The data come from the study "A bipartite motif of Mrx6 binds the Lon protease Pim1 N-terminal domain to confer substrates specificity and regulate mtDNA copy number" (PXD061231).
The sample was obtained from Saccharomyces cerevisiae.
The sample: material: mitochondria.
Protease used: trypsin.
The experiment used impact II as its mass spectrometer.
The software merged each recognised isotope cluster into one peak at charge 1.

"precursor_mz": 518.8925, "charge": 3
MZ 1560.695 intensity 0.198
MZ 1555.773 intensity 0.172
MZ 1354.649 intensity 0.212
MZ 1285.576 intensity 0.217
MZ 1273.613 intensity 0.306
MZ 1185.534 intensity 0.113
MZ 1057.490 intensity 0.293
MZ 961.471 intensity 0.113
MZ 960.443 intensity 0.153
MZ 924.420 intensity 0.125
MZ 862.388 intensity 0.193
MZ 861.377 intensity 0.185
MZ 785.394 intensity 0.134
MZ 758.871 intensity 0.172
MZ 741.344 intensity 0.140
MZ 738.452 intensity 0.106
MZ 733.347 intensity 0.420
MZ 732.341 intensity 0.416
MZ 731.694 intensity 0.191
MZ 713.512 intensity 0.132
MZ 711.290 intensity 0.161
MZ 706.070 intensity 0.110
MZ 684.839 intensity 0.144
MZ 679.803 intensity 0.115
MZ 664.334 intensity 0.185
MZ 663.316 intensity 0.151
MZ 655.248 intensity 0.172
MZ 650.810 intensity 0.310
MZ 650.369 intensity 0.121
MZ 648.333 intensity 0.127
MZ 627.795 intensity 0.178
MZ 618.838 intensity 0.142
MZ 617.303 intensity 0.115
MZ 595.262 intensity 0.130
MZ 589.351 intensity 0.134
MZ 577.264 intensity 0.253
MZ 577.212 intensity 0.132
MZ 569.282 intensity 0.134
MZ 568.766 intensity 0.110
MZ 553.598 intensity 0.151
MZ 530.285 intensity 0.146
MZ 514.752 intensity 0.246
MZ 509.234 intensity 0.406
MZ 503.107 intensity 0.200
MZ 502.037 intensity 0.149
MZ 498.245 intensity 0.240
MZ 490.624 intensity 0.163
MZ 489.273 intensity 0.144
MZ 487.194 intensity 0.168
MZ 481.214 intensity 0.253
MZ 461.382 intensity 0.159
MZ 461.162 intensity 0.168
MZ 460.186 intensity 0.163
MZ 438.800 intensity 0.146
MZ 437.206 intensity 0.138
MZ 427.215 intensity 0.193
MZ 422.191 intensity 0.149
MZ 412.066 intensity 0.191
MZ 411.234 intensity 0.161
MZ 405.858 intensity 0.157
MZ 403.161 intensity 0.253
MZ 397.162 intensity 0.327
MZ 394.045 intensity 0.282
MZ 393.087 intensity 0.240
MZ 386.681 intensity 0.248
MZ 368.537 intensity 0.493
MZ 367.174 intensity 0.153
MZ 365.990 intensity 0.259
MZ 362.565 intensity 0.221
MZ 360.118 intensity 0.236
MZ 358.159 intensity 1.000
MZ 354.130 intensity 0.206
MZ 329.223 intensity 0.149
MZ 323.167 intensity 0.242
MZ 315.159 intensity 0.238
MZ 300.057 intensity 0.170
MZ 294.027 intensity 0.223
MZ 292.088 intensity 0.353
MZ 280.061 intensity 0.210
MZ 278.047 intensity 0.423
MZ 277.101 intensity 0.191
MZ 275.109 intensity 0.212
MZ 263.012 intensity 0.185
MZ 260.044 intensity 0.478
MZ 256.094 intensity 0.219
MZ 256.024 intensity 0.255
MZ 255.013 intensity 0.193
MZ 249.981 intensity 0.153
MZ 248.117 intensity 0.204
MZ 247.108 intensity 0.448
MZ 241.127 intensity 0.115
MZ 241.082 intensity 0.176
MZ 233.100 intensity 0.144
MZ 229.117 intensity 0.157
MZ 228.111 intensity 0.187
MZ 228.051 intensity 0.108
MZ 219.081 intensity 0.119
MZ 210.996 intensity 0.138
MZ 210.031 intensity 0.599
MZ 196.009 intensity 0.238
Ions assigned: y6-NH3++ at 358.159 | y7-H2O++ at 422.191 | y4-NH3+ at 481.214 | y4+ at 498.245 | b5-H2O+ at 577.212 | y10-NH3++ at 595.262 | y6+ at 732.341 | y7+ at 861.377 | y8+ at 960.443
Best hit: QYGDMVEAYDHAR, probability 0.90
Modifications: none; Elemental formula: C66H95N19O23S